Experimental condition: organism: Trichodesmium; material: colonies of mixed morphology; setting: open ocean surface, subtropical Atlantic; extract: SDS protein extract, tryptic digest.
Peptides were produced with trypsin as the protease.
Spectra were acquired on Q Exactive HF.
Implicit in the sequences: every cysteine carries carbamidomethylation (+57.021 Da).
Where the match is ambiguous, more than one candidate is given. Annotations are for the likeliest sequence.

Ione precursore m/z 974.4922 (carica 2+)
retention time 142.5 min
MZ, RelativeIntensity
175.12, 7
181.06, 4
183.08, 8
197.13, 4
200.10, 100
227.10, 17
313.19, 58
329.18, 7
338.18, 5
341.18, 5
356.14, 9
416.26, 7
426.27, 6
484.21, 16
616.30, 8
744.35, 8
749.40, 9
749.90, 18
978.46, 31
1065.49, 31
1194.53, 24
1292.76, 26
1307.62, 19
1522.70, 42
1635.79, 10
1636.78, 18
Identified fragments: 175.12 y(1) | 338.18 y(2) | 616.30 y(4) | 744.35 y(5) | 978.46 y(7) | 1065.49 y(8) | 1194.53 y(9) | 1307.62 y(10) | 1522.70 y(12) | 1635.79 y(13) | 200.10 b(2) | 313.19 b(3) | 426.27 b(4) | 183.08 b(2)-NH3 | 329.18 internal ISQ | 1636.78 y(13) isotope
Possible sequences:
1. AQIISQLESPHQMFYR | 99%
PTMs: none
Calculated monoisotopic mass: 1946.9673 Da
Intensity explained: 77%
Cleavages seen: 11 of 15
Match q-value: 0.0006
Measured neutral mass: 1946.970 Da
Residues whose order the peaks leave open: A1-Q2, S5-Q6, P10-H11, M13-F14